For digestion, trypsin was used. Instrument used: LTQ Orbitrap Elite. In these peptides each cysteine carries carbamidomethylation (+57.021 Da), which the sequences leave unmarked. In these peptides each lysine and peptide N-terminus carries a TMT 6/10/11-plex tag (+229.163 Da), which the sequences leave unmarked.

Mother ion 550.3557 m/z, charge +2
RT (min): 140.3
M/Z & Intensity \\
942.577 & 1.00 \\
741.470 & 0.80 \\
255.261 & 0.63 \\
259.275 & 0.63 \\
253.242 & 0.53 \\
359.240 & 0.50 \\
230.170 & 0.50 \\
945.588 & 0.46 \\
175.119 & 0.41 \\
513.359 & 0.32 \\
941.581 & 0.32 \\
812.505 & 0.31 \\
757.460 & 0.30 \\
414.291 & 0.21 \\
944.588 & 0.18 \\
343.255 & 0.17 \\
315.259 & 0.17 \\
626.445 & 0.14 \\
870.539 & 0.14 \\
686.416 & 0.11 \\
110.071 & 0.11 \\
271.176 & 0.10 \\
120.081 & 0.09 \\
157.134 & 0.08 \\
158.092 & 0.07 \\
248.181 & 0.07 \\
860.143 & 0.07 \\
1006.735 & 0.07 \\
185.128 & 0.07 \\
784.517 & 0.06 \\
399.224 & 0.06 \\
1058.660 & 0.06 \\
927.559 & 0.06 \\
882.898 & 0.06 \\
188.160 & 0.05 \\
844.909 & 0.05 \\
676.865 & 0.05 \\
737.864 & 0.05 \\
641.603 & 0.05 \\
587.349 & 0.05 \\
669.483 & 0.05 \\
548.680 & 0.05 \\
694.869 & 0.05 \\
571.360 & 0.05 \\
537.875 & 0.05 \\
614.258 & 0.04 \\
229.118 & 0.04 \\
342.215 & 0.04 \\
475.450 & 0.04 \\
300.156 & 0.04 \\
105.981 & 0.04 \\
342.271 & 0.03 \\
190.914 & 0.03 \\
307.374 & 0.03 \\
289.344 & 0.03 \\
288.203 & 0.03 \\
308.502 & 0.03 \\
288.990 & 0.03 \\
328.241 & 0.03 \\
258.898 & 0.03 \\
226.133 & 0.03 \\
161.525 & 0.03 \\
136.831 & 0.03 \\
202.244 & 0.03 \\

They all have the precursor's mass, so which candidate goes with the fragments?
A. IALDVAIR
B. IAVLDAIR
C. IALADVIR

Answer: B (IAVLDAIR). Matched ions (b and y): 9 for A, 12 for B and 7 for C.

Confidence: very strong, 99%
Peak assignments:
y1-17	158.09
y1	175.12
cleaved tag	230.17
y2-17	271.18
y2	288.20
int. LDA	300.16
a1	315.26
y3-17	342.22
b1	343.26
y3	359.24
int. AVLD	399.22
b2	414.29
b3	513.36
y5	587.35
b4	626.45
y6	686.42
b5	741.47
y7	757.46
a6	784.52
b6	812.51